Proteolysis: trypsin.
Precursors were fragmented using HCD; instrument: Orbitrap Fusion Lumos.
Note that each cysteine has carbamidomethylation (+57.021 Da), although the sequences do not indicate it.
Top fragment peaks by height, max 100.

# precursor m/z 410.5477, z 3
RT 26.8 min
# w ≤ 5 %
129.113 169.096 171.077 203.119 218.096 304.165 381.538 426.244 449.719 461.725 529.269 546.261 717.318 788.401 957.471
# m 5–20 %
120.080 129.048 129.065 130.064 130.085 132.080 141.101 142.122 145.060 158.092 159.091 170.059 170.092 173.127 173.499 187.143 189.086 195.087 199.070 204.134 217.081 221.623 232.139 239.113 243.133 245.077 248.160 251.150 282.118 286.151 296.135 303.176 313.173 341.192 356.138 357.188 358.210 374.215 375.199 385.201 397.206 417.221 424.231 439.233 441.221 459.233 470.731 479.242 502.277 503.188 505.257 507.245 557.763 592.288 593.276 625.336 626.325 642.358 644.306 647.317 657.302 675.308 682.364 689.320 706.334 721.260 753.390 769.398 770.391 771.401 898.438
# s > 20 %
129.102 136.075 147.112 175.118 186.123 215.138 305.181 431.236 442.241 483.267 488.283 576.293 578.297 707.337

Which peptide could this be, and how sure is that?
* SGKWESLHTGK, firm, 99%

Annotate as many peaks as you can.
147.11 -> y(1), 204.13 -> y(2), 305.18 -> y(3), 442.24 -> y(4), 221.62 -> y(4)^2, 642.36 -> y(6), 771.40 -> y(7), 957.47 -> y(8), 479.24 -> y(8)^2, 381.54 -> y(10)^3, 145.06 -> b(2), 459.23 -> b(4), 675.31 -> b(6), 788.40 -> b(7), 129.10 -> y(1)-H2O, 130.09 -> y(1)-NH3, 186.12 -> y(2)-H2O, 424.23 -> y(4)-H2O, 625.34 -> y(6)-NH3, 313.17 -> y(6)-NH3^2, 753.39 -> y(7)-H2O, 470.73 -> y(8)-NH3^2, 441.22 -> b(4)-H2O, 657.30 -> b(6)-H2O, 770.39 -> b(7)-H2O, 431.24 -> a(4), 647.32 -> a(6), 296.14 -> int. HTG, 159.09 -> imm. W